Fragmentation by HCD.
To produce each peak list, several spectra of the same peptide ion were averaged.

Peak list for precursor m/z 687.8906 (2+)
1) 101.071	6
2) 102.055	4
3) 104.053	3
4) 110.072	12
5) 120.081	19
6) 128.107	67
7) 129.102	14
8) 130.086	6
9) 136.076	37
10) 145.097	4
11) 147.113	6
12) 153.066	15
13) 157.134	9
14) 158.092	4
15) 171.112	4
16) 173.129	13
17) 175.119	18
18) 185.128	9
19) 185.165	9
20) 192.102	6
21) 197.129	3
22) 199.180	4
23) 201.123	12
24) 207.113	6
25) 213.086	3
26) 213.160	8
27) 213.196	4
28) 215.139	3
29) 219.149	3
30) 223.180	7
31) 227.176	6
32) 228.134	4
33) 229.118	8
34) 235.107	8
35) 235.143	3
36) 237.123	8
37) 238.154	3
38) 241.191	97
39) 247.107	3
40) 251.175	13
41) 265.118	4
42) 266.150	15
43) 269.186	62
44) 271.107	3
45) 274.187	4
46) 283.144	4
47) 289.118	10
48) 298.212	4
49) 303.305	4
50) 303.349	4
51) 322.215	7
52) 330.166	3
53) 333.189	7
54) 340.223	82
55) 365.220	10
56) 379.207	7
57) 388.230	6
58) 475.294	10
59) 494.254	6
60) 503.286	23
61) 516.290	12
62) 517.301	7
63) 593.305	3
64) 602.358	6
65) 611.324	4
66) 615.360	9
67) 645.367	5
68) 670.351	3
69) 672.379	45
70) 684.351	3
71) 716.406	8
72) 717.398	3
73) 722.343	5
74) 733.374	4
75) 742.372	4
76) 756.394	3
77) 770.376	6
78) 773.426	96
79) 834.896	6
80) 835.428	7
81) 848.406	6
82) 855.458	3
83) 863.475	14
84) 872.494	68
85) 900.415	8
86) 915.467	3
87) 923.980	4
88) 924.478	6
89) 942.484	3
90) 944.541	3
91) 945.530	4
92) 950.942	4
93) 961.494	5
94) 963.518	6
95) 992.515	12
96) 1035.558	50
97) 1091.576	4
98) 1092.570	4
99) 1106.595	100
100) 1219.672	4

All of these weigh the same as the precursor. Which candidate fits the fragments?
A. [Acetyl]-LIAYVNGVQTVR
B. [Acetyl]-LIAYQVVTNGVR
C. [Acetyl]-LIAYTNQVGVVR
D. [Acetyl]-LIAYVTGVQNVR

D
Per candidate, the matched b and y ions number 12 for A, 10 for B, 10 for C and 15 for D.

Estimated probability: 0.99
Assignments:
* 101.07 = immonium Q
* 128.11 = a1+
* 136.08 = immonium Y
* 157.13 = int. IA-CO
* 158.09 = y1-NH3+
* 173.13 = int. VT-CO
* 175.12 = y1+
* 185.13 = int. IA
* 201.12 = int. VT
* 207.11 = int. AY-CO
* 228.13 = int. VQ
* 235.11 = int. AY
* 241.19 = a2+
* 251.18 = b2-H2O+
* 269.19 = b2+
* 274.19 = y2+
* 322.22 = b3-H2O+
* 340.22 = b3+
* 388.23 = y3+
* 475.29 = a4+
* 503.29 = b4+
* 516.29 = y4+
* 517.30 = y4+ isotope
* 602.36 = b5+
* 615.36 = y5+
* 672.38 = y6+
* 756.39 = y7-NH3+
* 773.43 = y7+
* 872.49 = y8+
* 1035.56 = y9+
* 1106.60 = y10+
* 1219.67 = y11+